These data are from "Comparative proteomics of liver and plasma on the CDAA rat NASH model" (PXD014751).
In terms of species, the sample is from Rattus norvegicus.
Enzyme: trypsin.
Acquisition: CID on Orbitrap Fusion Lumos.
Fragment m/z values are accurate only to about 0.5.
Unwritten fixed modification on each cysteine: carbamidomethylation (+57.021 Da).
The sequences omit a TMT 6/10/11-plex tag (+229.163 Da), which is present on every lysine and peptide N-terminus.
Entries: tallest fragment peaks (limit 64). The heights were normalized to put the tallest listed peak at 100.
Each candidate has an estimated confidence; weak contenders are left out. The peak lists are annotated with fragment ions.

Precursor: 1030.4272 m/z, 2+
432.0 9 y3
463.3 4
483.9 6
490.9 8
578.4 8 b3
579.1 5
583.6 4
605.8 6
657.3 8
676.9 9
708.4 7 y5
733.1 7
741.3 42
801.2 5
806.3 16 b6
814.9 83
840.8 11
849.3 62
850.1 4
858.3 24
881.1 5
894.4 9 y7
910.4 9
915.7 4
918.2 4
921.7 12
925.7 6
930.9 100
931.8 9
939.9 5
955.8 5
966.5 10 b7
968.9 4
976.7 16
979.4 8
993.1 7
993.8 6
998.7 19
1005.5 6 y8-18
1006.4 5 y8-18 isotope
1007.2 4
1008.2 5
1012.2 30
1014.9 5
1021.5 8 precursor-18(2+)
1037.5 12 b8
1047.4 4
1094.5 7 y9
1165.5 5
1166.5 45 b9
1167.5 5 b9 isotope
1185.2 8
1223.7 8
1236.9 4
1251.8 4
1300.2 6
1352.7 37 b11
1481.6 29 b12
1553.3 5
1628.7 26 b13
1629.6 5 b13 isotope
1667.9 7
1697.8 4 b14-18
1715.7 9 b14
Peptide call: YGQGGNCAEGEEFSYY, 0.99
PTMs: only the fixed ones
Molecular formula: C87[13C]4H123N20[15N]O32S
Precursor mass error: -3.4 ppm
Explained intensity: 30%
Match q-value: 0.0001
From protein: Secernin 3 (Scrn3, A0A0G2K189)
Residues: 137-152
Measured neutral mass: 2058.840 Da